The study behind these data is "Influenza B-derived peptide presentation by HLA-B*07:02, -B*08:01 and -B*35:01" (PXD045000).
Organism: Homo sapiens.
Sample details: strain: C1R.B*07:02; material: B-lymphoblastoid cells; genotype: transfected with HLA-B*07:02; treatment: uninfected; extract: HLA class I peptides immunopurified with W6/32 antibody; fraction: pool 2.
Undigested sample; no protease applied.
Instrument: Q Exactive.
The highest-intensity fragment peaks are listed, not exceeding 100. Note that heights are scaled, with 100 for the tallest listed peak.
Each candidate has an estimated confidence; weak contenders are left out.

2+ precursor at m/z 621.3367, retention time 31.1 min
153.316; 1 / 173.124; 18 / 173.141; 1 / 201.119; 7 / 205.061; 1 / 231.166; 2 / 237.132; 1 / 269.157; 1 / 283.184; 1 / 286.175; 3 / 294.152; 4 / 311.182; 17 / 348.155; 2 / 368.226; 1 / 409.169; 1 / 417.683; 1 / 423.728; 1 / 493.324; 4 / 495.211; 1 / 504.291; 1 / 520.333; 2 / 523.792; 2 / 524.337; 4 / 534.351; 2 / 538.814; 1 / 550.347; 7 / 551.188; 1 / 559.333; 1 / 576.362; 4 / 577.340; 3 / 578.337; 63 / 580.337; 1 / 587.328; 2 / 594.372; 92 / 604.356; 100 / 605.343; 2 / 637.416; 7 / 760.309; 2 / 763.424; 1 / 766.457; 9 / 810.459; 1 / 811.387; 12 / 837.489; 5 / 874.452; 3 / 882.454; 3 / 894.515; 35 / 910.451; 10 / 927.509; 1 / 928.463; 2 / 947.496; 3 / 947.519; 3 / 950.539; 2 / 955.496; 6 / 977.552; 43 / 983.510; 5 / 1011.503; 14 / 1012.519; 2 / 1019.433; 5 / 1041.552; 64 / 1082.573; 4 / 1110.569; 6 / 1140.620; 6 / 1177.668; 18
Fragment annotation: y2 +VL (231.166) | y3 +H (368.226) | y4 +R (524.337) | y5 +L (637.416) | y6 +E (766.457) | y7 +A (837.489) | y8 +G (894.515) | y9 +M(ox) (1041.552) | y10 +V (1140.620) | b3 +TVM(ox) (348.155) | b8 (874.452) | b9 +H (1011.503) | b10 +V (1110.569) | y9-64 (977.552) | a9 (983.510) | a10 (1082.573)
Match: TVM(ox)GAELRHVL, tentative, 50% or TVM(ox)GAEIRHVL, tentative, 50%
These differ only by I and L, which have the same mass.
Precursor neutral mass: 1240.659 Da